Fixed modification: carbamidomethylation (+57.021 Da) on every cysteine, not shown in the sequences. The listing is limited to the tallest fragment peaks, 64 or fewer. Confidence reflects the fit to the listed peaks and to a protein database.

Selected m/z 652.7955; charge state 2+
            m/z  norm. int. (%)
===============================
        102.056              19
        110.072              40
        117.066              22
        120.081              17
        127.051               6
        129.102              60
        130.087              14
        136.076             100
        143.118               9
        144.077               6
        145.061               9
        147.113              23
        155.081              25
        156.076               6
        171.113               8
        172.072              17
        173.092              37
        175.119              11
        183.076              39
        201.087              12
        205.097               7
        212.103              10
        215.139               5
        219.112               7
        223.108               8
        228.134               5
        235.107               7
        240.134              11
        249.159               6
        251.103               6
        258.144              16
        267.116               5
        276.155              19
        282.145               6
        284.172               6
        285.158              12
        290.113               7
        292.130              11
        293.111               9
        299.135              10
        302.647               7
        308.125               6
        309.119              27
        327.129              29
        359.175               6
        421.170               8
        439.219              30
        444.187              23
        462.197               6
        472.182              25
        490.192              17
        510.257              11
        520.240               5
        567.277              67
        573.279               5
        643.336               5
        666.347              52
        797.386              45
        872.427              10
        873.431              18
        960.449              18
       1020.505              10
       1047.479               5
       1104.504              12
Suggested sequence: EAGSYMVGAYEK (99%)
Modified residues: none; Formula: C57H85N13O20S; Monoisotopic mass: 1303.5755 Da; Error: +0.8 ppm; Intensity explained: 66%; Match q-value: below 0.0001; Neutral mass: 1303.576 Da
Peak identities: immonium Y = 136.076 | y5 = 567.277 | y1-18 = 129.102 | y6 = 666.347 | y7 = 797.386 | b2-18 = 183.076 | a2 = 173.092 | y3 = 439.219 | b4-18 = 327.129 | y1 = 147.113 | internal GS-28 = 117.066 | y2 = 276.155 | a1 = 102.056 | y8 = 960.449 | b5-18 = 490.192 | y2-18 = 258.144 | y1-17 = 130.087 | y10 = 1104.504 | b2 = 201.087 | y4 = 510.257 | internal GAY = 292.130 | internal GS = 145.061 | internal SY-28 = 223.108 | internal GAYE = 421.170 | internal GSY-18 = 290.113 | internal AY = 235.107 | internal GS-18 = 127.051 | internal MVGA = 359.175 | internal SY = 251.103 | internal GSY = 308.125 | y9 = 1047.479 | internal VGA = 228.134

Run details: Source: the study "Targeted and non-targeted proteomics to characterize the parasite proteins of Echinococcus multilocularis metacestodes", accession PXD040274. Source organism: Echinococcus multilocularis. The sample was digested using trypsin. Fragmentation = HCD.